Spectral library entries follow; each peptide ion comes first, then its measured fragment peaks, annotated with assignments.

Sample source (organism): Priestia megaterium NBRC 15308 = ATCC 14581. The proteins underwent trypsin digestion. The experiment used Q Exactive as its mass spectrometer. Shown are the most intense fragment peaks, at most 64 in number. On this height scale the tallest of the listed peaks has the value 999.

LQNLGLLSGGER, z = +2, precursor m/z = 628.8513
"788.426","999" = y_8+
"242.150","951" = b_2+
"131.118","858"
"175.119","627" = y_1+
"288.202","515"
"356.192","514" = b_3+
"130.065","457"
"225.123","457" = b_2-NH3+
"129.102","426"
"618.318","346" = y_6+
"147.113","341"
"120.081","314"
"186.124","311"
"505.235","289" = y_5+
"183.076","234"
"130.086","219"
"208.096","214"
"200.140","192"
"418.203","191" = y_4+
"243.108","189"
"129.066","188"
"339.165","188" = b_3-NH3+
"136.076","187"
"159.092","186"
"214.119","181"
"228.133","177"
"158.092","162" = y_1-NH3+
"87.056","160" = imm. N
"138.055","153"
"312.177","153"
"240.098","139"
"901.506","124" = y_9+
"317.216","122"
"101.071","118" = imm. Q
"217.082","112"
"251.103","112"
"197.129","110"
"285.155","107" = int. NLG
"155.081","107"
"87.100","105"
"169.133","100"
"169.097","100"
"112.087","98" = imm. R-NH3
"183.112","98"
"102.055","94" = imm. E
"311.169","92"
"181.060","89"
"731.391","88"
"127.086","88"
"396.186","87"
"1016.556","85"
"201.124","84"
"446.256","76"
"343.159","73"
"166.050","72"
"175.133","67"
"198.087","67"
"211.143","66"
"916.068","62"
"98.169","61"
"232.140","58"
"185.201","58"
"112.945","55"
"192.290","53"
Reliability: firm, 99%

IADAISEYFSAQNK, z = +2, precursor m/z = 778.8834
"300.155","999" = b_3+
"371.191","706" = b_4+
"258.108","536" = int. ADA
"157.133","469" = a_2+
"185.128","418" = b_2+
"343.197","384" = a_4+
"1073.488","335" = y_9+
"547.283","294" = y_5+
"261.156","248" = y_2+
"187.071","220" = int. AD
"460.250","208" = y_4+
"857.415","195" = y_7+
"694.354","190" = y_6+
"129.102","185" = y_1-H2O+
"325.187","166"
"136.076","124" = imm. Y
"368.218","123"
"380.145","120" = int. SEY
"326.169","112"
"159.076","111" = int. SA
"226.118","102"
"211.144","95"
"253.191","94"
"439.255","93"
"120.081","92" = imm. F
"225.196","86"
"369.177","85"
"244.129","84" = y_2-NH3+
"337.151","81"
"287.134","80" = int. SAQ
"272.160","78" = a_3+
"147.113","74" = y_1+
"200.103","72" = int. AQ
"243.109","70" = int. QN
"354.177","64"
"389.217","63" = y_3+
"498.220","63"
"986.459","62" = y_8+
"209.092","60"
"456.279","58"
"154.159","52"
"312.155","47"
"440.213","47"
"243.145","46" = y_2-H2O+
"385.136","45"
"226.082","45"
"141.066","44" = int. SA-H2O
"230.114","44"
"530.259","44" = y_5-NH3+
"217.082","42" = int. SE
"130.086","41" = y_1-NH3+
"1055.477","38" = y_9-H2O+
"1186.574","37" = y_10+
"225.099","37"
"413.238","37"
"244.093","36"
"520.205","36"
"131.081","35" = int. SA-CO
"235.107","35" = int. FS
"199.180","35"
"183.113","33" = int. IS-H2O
"667.271","32"
"112.112","30"
"201.124","30" = int. IS
Reliability: firm, 99%

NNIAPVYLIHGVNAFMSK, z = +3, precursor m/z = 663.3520
"229.093","999" = b_2+
"212.066","630" = b_2-NH3+
"360.191","565" = int. PVY
"342.176","429" = b_3+
"990.487","388" = y_9+
"184.072","374"
"853.422","372" = y_8+
"197.129","361" = int. PV
"195.040","322"
"473.276","305" = int. PVYL
"325.151","290" = b_3-NH3+
"169.133","253" = int. PV-CO
"234.144","214" = y_2+
"307.138","191"
"167.045","184"
"297.155","177"
"854.412","176"
"280.129","161"
"308.125","158"
"200.140","151"
"365.185","149" = y_3+
"175.120","149"
"193.097","136"
"201.099","126" = a_2+
"317.128","123"
"142.061","122"
"1103.547","121"
"495.743","114" = y_9++
"445.279","109"
"169.097","105" = int. AP
"1216.649","104" = y_11+
"697.335","102" = y_6+
"544.317","100"
"147.112","90" = y_1+
"690.364","82" = y_12++
"757.339","69"
"249.160","68"
"1452.547","66"
"323.168","63"
"216.133","63" = y_2-H2O+
"479.235","63"
"279.144","63"
"201.123","62"
"494.733","59"
"250.156","58"
"626.782","57"
"211.083","55" = b_2-H2O+
"351.164","54"
"185.164","50"
Reliability: firm, 99%

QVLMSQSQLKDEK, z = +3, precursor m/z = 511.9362
"129.102","999" = y_1-H2O+
"258.144","492" = y_2-H2O+
"182.129","427"
"183.113","422"
"884.496","361"
"169.133","295"
"120.081","272"
"276.156","270" = y_2+
"200.139","253" = a_2+
"210.124","240" = b_2-H2O+
"216.097","236"
"323.207","210" = b_3-H2O+
"147.113","201" = y_1+
"130.086","180" = y_1-NH3+
"847.449","178" = y_7+
"189.087","169"
"240.134","150"
"154.050","147"
"126.055","146"
"610.340","136"
"175.119","133"
"253.129","132"
"723.424","127"
"519.275","126" = y_4+
"171.076","117"
"632.360","113" = y_5+
"217.137","107"
"324.189","105" = b_3-NH3+
"391.182","101" = y_3+
"235.120","99"
"454.246","95" = b_4-H2O+
"156.076","93"
"155.118","87"
"658.398","85"
"787.396","79"
"110.071","78"
"198.087","75"
"213.087","74"
"523.272","70"
"181.061","70"
"545.313","69"
"173.129","66"
"709.368","66"
"217.081","65"
"138.091","64"
"136.076","61"
"242.186","58"
"129.066","58"
"201.123","57"
"222.123","57"
"199.108","56"
"185.092","55"
"245.131","54"
"572.303","53"
"327.130","51"
"357.212","50" = int. LKD
"282.180","49"
"199.071","49"
"227.102","48"
"185.165","47"
"213.160","46"
"228.134","45" = b_2+
"373.171","45" = y_3-H2O+
"186.087","45"
Reliability: firm, 99%

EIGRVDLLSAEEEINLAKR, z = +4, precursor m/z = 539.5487
"652.341","999" = b_6-H2O+
"765.426","376" = b_7-H2O+
"175.119","338" = y_1+
"601.377","292" = y_5+
"714.463","255" = y_6+
"301.058","207"
"843.506","198" = y_7+
"893.442","177"
"972.547","153" = y_8+
"609.307","149"
"374.251","140" = y_3+
"241.081","128" = int. EE-H2O
"438.246","123" = b_4-H2O+
"670.350","120" = b_6+
"159.076","111" = int. SA
"157.133","110" = int. LA-CO
"487.335","104" = y_4+
"954.536","103" = y_8-H2O+
"256.144","102"
"796.384","98"
"215.139","95" = a_2+
"399.165","94"
"1083.586","91" = y_9-H2O+
"259.092","91" = int. EE
"284.139","82"
"1101.588","78" = y_9+
"1259.655","78" = y_11+
"173.092","74" = int. AE-CO
"197.129","63"
"795.385","62"
"303.213","61" = y_2+
"711.381","55"
"228.134","52" = int. IN
"204.134","51"
"446.725","50"
"173.128","49" = int. LS-CO
"275.172","48"
"850.515","48"
"215.102","46" = int. VD
"218.150","46"
"486.777","46" = y_8++
"201.087","44" = int. AE
"541.307","44"
"200.139","43" = int. AK
"428.222","43" = int. GRVD
"159.091","43"
"300.062","42"
"357.736","41" = y_6++
"418.033","40"
"370.125","39"
"183.113","38" = int. LS-H2O
"413.250","37" = y_7-H2O++
"783.433","36" = b_7+
"158.092","35" = y_1-NH3+
"338.182","35"
"185.128","34" = int. LA
"608.303","31"
"584.350","31" = y_5-NH3+
"283.049","30"
"199.180","29"
"580.353","29"
"201.124","29" = int. LS
"288.119","28" = int. SAE
"586.822","27" = y_10++
Reliability: firm, 99%